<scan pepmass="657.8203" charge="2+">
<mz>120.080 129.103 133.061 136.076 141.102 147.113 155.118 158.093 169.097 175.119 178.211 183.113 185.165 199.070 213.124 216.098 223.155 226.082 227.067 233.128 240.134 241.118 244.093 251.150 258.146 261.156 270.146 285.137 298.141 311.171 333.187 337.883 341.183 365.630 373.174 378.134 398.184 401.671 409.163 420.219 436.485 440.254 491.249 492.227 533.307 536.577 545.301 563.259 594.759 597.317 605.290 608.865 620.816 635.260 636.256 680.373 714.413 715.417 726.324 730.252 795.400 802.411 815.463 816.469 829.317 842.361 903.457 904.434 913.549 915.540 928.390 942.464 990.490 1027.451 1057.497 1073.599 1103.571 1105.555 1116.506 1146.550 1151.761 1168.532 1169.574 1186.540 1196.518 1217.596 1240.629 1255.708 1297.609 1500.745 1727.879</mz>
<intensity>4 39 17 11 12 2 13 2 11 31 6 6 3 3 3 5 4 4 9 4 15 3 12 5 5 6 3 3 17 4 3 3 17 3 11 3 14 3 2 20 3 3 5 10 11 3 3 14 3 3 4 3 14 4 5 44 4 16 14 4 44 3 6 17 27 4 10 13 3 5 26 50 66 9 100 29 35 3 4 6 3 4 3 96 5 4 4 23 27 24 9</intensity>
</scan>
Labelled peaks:
120.080  Imm-F
158.093  y1-NH3
175.119  y1
240.134  b2-H2O
241.118  b2-NH3
258.146  b2
333.187  y3
373.174  b3
420.219  y4
533.307  y5
635.260  b5
680.373  y6
795.400  y7
942.464  y8
1057.497  y9
1168.532  y10-H2O
1186.540  y10
Likeliest peptide: KEDFDFISGTR [secure, 99%]
PTMs: none | Share of listed intensity explained: 38% | Bonds covered: 9 of 10 | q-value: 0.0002 | Neutral mass: 1313.626 Da | Order taken from the database: G9-T10

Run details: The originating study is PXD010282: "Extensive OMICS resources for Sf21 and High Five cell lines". Organisms in this study: Spodoptera frugiperda and Trichoplusia ni. The sample: strain: High Five; material: cells; extract: tryptic peptides, high pH reversed-phase prefractionated; method: MaxQuant Andromeda peak list, HCD FTMS. Proteolytic enzyme: trypsin. Fragment m/z values are singly charged equivalents where a charge could be assigned, and as recorded otherwise.